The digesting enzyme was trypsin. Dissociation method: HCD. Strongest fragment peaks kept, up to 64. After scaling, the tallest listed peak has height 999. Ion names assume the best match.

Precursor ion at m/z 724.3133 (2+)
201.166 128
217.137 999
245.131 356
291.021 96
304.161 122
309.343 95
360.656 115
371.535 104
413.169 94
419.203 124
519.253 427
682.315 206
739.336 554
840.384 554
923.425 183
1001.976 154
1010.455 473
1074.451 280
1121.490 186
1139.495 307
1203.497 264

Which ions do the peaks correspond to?
  304.161 y2 +ER
  519.253 y5 +GSA
  682.315 y6 +Y
  739.336 y7 +G
  840.384 y8 +T
  1074.451 y10 +SM[Oxidation]
  1203.497 y11 +E
  245.131 b2 +ML
  923.425 y9-64
  1010.455 y10-64
  1139.495 y11-64
  217.137 a2

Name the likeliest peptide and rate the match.
MLESM[Oxidation]TGYGSAER (confidence 99%)

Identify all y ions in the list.
y2, y5, y6, y7, y8, y10 and y11.

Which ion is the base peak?
The ion a2 accounts for m/z 217.137: the first 2 residues (ML), charge 1+, minus CO.

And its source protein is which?
YicC family protein (CT0246, Q8KFS6), residues 1 to 13.

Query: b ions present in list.
b2.